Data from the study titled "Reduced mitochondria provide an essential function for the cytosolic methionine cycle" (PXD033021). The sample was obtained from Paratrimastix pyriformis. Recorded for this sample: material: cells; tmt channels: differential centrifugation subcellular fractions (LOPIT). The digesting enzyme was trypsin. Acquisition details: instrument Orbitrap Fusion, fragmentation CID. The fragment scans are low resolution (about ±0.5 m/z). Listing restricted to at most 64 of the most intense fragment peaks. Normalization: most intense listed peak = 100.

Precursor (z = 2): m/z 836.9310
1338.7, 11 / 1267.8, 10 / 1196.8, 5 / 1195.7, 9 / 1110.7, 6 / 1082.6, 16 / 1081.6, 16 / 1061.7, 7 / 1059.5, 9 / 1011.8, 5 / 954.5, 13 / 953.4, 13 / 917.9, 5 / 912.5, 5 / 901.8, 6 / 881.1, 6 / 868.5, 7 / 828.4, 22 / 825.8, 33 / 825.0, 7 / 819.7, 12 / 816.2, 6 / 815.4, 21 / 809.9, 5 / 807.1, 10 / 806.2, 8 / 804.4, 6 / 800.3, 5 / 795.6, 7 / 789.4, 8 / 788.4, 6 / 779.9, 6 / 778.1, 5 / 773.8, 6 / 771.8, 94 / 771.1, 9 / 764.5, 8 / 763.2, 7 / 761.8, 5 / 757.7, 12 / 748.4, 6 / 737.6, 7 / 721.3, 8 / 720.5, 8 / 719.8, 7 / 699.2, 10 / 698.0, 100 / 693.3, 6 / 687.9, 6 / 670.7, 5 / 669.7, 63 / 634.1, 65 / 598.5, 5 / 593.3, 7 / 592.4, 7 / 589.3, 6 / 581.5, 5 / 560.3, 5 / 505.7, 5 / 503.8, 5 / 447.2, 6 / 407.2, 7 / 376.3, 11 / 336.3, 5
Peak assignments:
  336.3 y3 +GFL
  407.2 y4 +A
  592.4 y6 +NA
  720.5 y8 +GA
  693.3 b4
  953.4 b6 +LF
  1081.6 b8 +GA
  1195.7 b9 +N
  788.4 b5-H2O
  789.4 b5-NH3
  1196.8 b9 iso1
Peptide: (tmt)-GQDYLFGANAAGFL
Estimated confidence: 90%
PTMs: a TMT 6/10/11-plex tag on the N-terminus; Chemical formula: C75[13C]4H114N17[15N]O22; Precursor mass error: +0.9 ppm; Stretches of unproven order: G1-Y4, L5-F6, G7-A8, G12-L14